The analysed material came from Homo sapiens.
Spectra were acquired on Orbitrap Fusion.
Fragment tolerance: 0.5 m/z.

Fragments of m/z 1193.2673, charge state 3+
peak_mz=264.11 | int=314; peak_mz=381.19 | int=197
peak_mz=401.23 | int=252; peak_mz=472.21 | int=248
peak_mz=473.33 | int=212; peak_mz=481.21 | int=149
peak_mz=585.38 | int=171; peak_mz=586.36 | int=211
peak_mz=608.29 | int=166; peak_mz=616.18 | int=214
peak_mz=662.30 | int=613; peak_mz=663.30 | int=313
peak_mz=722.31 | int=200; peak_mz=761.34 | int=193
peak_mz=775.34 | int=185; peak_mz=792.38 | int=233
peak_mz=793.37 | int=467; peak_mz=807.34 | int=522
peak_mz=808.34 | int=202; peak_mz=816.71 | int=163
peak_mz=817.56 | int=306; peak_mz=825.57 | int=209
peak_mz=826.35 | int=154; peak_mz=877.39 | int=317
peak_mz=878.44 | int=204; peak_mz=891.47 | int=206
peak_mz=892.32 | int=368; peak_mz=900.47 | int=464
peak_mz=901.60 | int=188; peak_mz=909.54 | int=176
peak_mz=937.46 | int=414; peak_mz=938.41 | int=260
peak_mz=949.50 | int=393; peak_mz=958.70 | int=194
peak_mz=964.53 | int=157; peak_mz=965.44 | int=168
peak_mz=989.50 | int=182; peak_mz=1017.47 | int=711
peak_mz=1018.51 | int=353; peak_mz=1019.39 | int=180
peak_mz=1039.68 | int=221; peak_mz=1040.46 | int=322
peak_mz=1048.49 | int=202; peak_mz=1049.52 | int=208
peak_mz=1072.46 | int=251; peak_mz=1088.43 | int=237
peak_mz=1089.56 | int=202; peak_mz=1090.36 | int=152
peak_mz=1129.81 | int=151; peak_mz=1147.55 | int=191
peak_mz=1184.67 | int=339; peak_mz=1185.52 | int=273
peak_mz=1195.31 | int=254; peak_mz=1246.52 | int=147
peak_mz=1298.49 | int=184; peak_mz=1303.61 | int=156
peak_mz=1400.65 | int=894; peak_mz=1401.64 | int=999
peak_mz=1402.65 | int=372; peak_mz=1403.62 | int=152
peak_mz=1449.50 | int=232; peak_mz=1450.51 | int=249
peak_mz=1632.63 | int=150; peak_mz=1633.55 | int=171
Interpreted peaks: 264.11 = b2; 381.19 = y7++; 401.23 = b3; 481.21 = y9++; 586.36 = b10++; 662.30 = y6; 663.30 = y6 iso1; 761.34 = y7; 807.34 = b6; 808.34 = b6 iso1; 892.32 = y26+++; 949.50 = b17-H2O++; 958.70 = b17++; 964.53 = y19-H2O++; 989.50 = a8; 1017.47 = b8; 1018.51 = b8 iso1; 1040.46 = b18++; 1048.49 = y10; 1147.55 = y11; 1246.52 = y12; 1303.61 = y13; 1400.65 = y14; 1632.63 = b14; 1633.55 = b14 iso1
Possible identities: {"R[Label:13C(6)15N(4)]PHDYQPLPGMSENPSVYVPGVVSTVVPDSAHK[Label:13C(6)15N(2)]": 0.99}
Monoisotopic mass: 3576.7790 Da
Error: +0.3 ppm
From protein: Splicing factor U2AF 65 kDa subunit (U2AF2, P26368)
Organism: Homo sapiens
Measured neutral mass: 3576.780 Da
Stretches of unproven order: R1-P2, D4-Q6, P9-G10, M11-N14, P15-V17, T25-V26, P28-K33